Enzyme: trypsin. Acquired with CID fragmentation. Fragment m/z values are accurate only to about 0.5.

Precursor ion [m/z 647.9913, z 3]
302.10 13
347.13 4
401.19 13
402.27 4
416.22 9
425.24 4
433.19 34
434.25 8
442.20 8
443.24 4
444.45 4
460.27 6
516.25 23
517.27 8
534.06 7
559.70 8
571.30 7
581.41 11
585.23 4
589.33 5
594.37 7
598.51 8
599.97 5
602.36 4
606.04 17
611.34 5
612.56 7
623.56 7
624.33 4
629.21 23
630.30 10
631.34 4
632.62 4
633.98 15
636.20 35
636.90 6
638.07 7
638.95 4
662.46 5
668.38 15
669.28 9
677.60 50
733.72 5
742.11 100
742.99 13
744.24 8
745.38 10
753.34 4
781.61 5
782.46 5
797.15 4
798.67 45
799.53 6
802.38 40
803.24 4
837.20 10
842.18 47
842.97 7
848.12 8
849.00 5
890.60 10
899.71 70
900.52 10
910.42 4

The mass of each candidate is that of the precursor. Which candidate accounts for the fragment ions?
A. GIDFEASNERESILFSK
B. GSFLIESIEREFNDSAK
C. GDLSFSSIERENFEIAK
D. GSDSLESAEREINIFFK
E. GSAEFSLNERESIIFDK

Answer: D (GSDSLESAEREINIFFK). b and y ions with a match: 5 for A, 3 for B, 5 for C, 17 for D and 2 for E.

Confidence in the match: 0.99
Fragment assignments:
668.38 y5
910.42 y7 +EI
598.51 y9 2+ +ER
633.98 y10 2+ +A
677.60 y11 2+ +S
742.11 y12 2+ +E
798.67 y13 2+ +L
842.18 y14 2+ +S
899.71 y15 2+ +D
347.13 b4
460.27 b5 +L
581.41 b11 2+
442.20 b5-H2O